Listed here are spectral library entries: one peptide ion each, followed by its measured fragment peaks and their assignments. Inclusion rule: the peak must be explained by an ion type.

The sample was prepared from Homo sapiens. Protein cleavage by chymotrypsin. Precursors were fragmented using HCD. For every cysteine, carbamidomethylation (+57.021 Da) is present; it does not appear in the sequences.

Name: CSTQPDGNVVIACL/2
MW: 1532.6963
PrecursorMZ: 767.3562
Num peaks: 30
133.0434 22 a1
204.0806 10 internal-AC-CO
213.1603 5 internal-VI
232.0757 55 internal-AC
248.0707 10 b2
274.1227 19 y2-H2O
292.1335 100 y2
331.1083 8 b3-H2O
345.1604 16 y3-H2O
349.1189 6 b3
363.1709 30 y3
384.1528 8 internal-PDGN
459.1675 7 b4-H2O
476.2558 10 y4
477.1780 17 b4
483.2217 18 internal-PDGNV
575.3246 5 y5
582.2903 21 internal-PDGNVV
843.2976 7 b8-NH3
860.3233 17 b8
941.3809 8 b9-H2O
942.3671 16 b9-NH3
959.3915 40 b9
1040.4492 10 b10-H2O
1041.4366 14 b10-NH3
1057.5377 8 y10
1058.4606 39 b10
1154.5226 4 b11-NH3
1171.5411 6 b11
1242.5824 6 b12
Estimated confidence: 99%

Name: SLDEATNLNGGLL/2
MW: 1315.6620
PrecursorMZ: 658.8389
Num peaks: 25
132.1023 96 y1
173.1289 100 a2
201.1238 71 b2
227.1759 21 y2-H2O
228.1348 37 internal-GGL
229.0937 32 internal-NGG
245.1866 46 y2
316.1147 27 internal-DEA
316.1511 37 b3
342.1781 37 internal-NLN
445.1938 17 b4
473.2728 13 y5
498.2204 17 b5-H2O
516.2311 17 b5
586.3564 13 y6
599.2679 19 b6-H2O
617.2784 13 b6
713.3110 13 b7-H2O
731.3217 18 b7
826.3932 12 b8-H2O
827.3816 12 b8-NH3
844.4047 29 b8
1054.4823 23 b11-H2O
1055.4679 47 b11-NH3
1072.4896 33 b11
Estimated confidence: 99%

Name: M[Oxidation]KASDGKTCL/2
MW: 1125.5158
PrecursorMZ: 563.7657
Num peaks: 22
212.1397 49 b2-CH4SO
274.1218 7 y2-H2O
276.1380 49 b2
283.1770 13 b3-CH4SO
292.1329 38 y2
329.1645 8 b3-H2O
347.1755 40 b3
393.1810 11 y3
498.2192 14 b9++
531.7672 41 p-CH4SO++
549.2351 10 b5
554.7596 23 p-H2O++
578.2977 29 y5
670.3528 13 b7-CH4SO
693.3250 15 y6
734.3511 16 b7
762.3469 7 y7-H2O
780.3565 67 y7
833.3832 13 y8-H2O
835.3991 9 b8
851.3936 100 y8
979.4885 9 y9
Estimated confidence: 99%

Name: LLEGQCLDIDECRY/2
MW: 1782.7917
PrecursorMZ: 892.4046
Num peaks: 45
186.0879 10 internal-GQ
199.1810 69 a2
215.1397 3 internal-LE-CO
227.1761 57 b2
243.1348 10 internal-LE
246.1279 3 internal-CL-CO
274.1229 4 internal-CL
297.1205 17 internal-EGQ-H2O
300.1565 5 internal-LEG
315.1311 12 internal-EGQ
338.1836 9 y2
346.1194 6 internal-GQC
356.2194 14 b3
389.1505 6 internal-CLD
413.2412 4 b4
428.2159 10 internal-LEGQ
475.1626 5 internal-EGQC
498.2150 28 y3
513.3052 3 a5
524.2736 3 b5-NH3
541.3002 8 b5
609.2476 3 y4-H2O
622.2603 4 y9++
627.2581 38 y4
677.2844 7 y10-H2O++
701.3313 9 b6
742.2853 77 y5
779.3222 6 y12++
814.4186 4 b7
835.8641 5 y13++
855.3698 55 y6
883.4017 4 p-H2O++
929.4432 9 b8
952.3868 3 y7-H2O
970.3970 100 y7
1083.4814 60 y8
1226.4908 6 y9-NH3
1243.5127 91 y9
1354.5485 8 y10-NH3
1371.5713 13 y10
1411.5690 6 y11-NH3
1428.5931 66 y11
1539.6252 8 y12-H2O
1540.6238 9 y12-NH3
1557.6356 38 y12
Estimated confidence: 99%

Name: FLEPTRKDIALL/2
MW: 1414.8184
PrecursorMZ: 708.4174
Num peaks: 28
132.1023 4 y1
157.1340 7 internal-IA-CO
185.1289 11 internal-IA
233.1655 100 a2
243.1347 7 internal-LE
245.1867 19 y2
261.1605 82 b2
362.2085 3 a3
390.2037 23 b3
494.2688 9 b8++
513.8210 22 y9++
550.8107 9 b9++
578.3414 36 y10++
586.3293 17 b10++
634.8844 9 y11++
642.8715 20 b11++
699.4131 6 p-H2O++
711.4174 6 internal-PTRKDI
872.5016 4 b7
987.5293 16 b8
1008.6233 6 y9-H2O
1026.6337 63 y9
1100.6135 13 b9
1137.6658 12 y10-H2O
1143.6554 3 a10
1155.6760 34 y10
1171.6509 26 b10
1284.7328 3 b11
Estimated confidence: 99%